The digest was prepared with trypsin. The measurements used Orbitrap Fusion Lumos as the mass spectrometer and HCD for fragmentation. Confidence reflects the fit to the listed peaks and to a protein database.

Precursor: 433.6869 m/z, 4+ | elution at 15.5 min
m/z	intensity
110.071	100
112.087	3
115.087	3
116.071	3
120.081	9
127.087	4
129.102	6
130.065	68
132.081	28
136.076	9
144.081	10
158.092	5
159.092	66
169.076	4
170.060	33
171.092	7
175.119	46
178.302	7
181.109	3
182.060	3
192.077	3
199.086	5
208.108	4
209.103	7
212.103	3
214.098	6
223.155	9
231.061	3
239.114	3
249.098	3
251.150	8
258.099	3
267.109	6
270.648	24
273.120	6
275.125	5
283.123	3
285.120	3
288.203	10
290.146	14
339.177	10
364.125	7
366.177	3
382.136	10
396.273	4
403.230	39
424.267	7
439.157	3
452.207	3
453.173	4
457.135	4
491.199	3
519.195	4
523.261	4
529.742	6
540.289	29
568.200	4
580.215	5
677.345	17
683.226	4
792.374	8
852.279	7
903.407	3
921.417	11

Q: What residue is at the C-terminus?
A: Arginine, R.

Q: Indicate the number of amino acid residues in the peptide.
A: A total of 13 residues.

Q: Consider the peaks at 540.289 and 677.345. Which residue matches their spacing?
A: With a residue mass of 137.059, histidine (H) matches the gap of 137.056.

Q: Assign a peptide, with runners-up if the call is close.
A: WWDDAHEDHHIDR
Confidence: very strong
Other possibilities: -

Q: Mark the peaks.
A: 175.119: y1, 290.146: y2, 403.230: y3, 540.289: y4, 270.648: y4++, 677.345: y5, 339.177: y5++, 792.374: y6, 921.417: y7, 529.742: y8++, 158.092: y1-NH3, 273.120: y2-NH3, 523.261: y4-NH3, 903.407: y7-H2O, 452.207: y7-H2O++, 519.195: b8-H2O++, 181.109: int(AH-CO), 209.103: int(AH), 223.155: int(HI-CO), 231.061: int(DD), 239.114: int(HE-CO), 249.098: int(HE-H2O), 251.150: int(HI), 267.109: int(HE), 275.125: int(HH), 364.125: int(HED-H2O), 366.177: int(HID), 382.136: int(HED), 439.157: int(DDAH), 453.173: int(DAHE), 110.071: immonium H, 112.087: immonium R-NH3, 159.092: immonium W

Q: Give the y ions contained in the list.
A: y1, y2, y3, y4, y5, y6, y7 and y8.

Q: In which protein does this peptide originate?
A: Hemocyanin subunit 1 (A0A0U1ZVT9), residues 226 to 238; number of other genes with the same peptide: 3.

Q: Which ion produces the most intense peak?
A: m/z 110.071 is identified as immonium H, representing the immonium ion of histidine.